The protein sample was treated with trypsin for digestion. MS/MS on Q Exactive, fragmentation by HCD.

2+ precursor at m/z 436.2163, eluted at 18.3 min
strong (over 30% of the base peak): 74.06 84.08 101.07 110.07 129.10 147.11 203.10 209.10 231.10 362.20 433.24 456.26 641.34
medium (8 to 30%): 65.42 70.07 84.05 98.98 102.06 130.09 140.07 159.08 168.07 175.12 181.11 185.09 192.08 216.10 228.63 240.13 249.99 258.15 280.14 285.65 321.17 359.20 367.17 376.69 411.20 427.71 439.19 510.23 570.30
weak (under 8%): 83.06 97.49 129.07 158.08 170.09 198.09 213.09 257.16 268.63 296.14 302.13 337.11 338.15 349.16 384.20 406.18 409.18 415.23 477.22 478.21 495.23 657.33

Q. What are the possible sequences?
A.
- TEAHASQK (90%)

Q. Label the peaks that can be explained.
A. [(147.11, "y1+ +K"), (362.20, "y3+ +SQ"), (433.24, "y4+ +A"), (570.30, "y5+ +H"), (285.65, "y5++"), (641.34, "y6+ +A"), (321.17, "y6++"), (231.10, "b2+ +TE"), (302.13, "b3+ +A"), (439.19, "b4+ +H"), (510.23, "b5+ +A"), (129.10, "y1-H2O+"), (130.09, "y1-NH3+"), (257.16, "y2-H2O+"), (258.15, "y2-NH3+"), (415.23, "y4-H2O+"), (376.69, "y7-H2O++"), (213.09, "b2-H2O+"), (74.06, "a1+"), (203.10, "a2+"), (411.20, "a4+"), (159.08, "int AS"), (181.11, "int AH-CO"), (198.09, "int SQ-H2O"), (209.10, "int AH"), (216.10, "int SQ"), (280.14, "int AHA"), (296.14, "int HAS"), (338.15, "int EAH"), (367.17, "int AHAS"), (409.18, "int EAHA"), (84.05, "Imm-E-H2O"), (84.08, "Imm-K-NH3"), (101.07, "Imm-Q"), (102.06, "Imm-E"), (110.07, "Imm-H")]

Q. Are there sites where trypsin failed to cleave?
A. Zero.

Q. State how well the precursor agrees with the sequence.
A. Using the theoretical m/z of 436.2170, one obtains an error of -1.7 ppm.

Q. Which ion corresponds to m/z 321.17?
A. m/z 321.17 is assigned as y6++, that is, the last 6 residues (AHASQK), charge 2+.

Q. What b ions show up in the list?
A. b2, b3, b4 and b5.